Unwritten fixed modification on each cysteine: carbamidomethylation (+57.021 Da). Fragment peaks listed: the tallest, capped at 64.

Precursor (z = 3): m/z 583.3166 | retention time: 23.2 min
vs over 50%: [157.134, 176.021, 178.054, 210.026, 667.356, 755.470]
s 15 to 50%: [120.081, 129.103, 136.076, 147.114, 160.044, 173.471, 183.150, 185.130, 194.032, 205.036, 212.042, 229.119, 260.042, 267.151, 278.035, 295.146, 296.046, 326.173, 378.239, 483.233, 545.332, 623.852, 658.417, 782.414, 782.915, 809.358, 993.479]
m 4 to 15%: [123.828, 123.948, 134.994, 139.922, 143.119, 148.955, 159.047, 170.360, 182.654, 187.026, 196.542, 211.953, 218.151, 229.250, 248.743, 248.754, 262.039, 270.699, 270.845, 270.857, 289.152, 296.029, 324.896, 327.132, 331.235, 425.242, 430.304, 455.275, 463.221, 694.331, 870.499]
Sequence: AINRPDPNDPIDVLAK (99%)
Calculated monoisotopic mass: 1746.9264 Da
Mass error: +0.9 ppm
Explained intensity: 39%
Bond coverage: 11 of 15
Species: Kuenenia stuttgartiensis
Neutral mass: 1746.928 Da
Order not fixed by the main ion series: A1-I2, N3-R4, P5-D6, P7-N8
Explained peaks:
  129.103 y1-18
  147.114 y1
  157.134 a2
  185.130 b2
  218.151 y2
  326.173 int(DPI)
  327.132 int(DPN)
  331.235 y3
  378.239 y7^2
  425.242 int(PIDV)
  430.304 y4
  455.275 b4
  483.233 int(NRPD)
  545.332 y5
  658.417 y6
  667.356 b6
  755.470 y7
  782.414 y14^2
  782.915 y14^2 isotope
  870.499 y8
  993.479 b9

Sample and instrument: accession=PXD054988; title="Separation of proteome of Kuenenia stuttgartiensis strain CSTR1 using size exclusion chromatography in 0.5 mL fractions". This sample is of Candidatus Kuenenia stuttgartensis origin. The sample: run type: fraction series; strain: CSTR1; material: cell extract; extract: size exclusion fraction F17 (0.5 mL); fraction: F17. Protein cleavage by trypsin. Peptides were fragmented with HCD and the spectra were recorded on Orbitrap Fusion.